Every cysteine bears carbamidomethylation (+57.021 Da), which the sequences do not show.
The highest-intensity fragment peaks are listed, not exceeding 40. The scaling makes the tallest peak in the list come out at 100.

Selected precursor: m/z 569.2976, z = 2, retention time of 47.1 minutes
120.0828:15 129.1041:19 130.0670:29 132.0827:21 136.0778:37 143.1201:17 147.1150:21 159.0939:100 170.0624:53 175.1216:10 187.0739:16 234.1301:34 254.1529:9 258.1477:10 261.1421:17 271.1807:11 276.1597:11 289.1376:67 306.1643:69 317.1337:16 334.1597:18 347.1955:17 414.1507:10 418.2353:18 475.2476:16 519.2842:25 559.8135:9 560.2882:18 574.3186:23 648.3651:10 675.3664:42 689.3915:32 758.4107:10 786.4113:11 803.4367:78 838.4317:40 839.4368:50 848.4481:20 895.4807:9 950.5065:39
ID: EGIYTVNWR
Confidence: 0.98
Calculated monoisotopic mass: 1136.5615 Da
Mass error: +16.9 ppm
Explained intensity: 28%
Bonds covered: 6 of 8
Annotation: 136.08 [Y immonium], 159.09 [W immonium], 175.12 [y1], 187.07 [b2], 475.25 [y3], 560.29 [precursor-H2O++], 574.32 [y4], 675.37 [y5], 838.43 [y6]
Another precursor seems to contribute: WFNGLTAAEK/2 at m/z 568.80, with 147.12 [y1], 276.16 [y2], 334.16 [b2], 347.20 [y3], 418.24 [y4], 519.28 [y5], 689.39 [y7], 803.44 [y8], 950.51 [y9]

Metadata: The sample: material: bacterial cells; medium: meat simulation medium; time: exponential growth phase. Digested with trypsin. Fragmentation by HCD; spectra measured on Q Exactive HF-X.